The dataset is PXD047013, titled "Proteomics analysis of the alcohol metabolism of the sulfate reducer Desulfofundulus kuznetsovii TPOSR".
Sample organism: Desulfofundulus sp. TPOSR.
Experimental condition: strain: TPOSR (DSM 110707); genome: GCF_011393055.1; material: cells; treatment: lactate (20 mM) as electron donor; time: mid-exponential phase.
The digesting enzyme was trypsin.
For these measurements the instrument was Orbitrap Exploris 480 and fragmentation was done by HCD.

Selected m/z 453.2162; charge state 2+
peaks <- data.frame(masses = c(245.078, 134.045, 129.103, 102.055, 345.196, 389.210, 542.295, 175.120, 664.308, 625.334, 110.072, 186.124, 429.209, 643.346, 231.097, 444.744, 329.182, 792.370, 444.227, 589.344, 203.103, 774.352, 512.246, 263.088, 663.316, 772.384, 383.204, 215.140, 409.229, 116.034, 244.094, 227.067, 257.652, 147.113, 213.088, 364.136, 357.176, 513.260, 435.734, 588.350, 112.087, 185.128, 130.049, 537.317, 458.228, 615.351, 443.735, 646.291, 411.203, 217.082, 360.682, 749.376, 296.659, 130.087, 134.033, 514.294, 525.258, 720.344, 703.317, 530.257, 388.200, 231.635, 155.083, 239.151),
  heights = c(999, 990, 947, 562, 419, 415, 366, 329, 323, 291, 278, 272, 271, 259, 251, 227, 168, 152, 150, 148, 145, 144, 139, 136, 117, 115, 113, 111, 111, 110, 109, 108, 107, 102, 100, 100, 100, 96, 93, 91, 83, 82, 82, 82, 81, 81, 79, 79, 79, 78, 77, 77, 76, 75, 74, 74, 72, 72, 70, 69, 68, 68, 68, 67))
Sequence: GKAGDITED - very high
Modifications: none
Chemical formula: C36H60N10O17
Explained intensity: 41%
Backbone bonds with an ion: 5 of 8
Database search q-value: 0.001
Measured neutral mass: 904.418 Da
Fragment ions:
- 102.055: E immonium
- 116.034: y1-H2O
- 134.045: y1
- 186.124: b2
- 239.151: b3-H2O
- 244.094: AGD internal
- 245.078: y2-H2O
- 263.088: y2
- 357.176: AGDI internal
- 364.136: y3
- 411.203: b5-H2O
- 429.209: b5
- 542.295: b6
- 615.351: a7
- 625.334: b7-H2O
- 643.346: b7
- 772.384: b8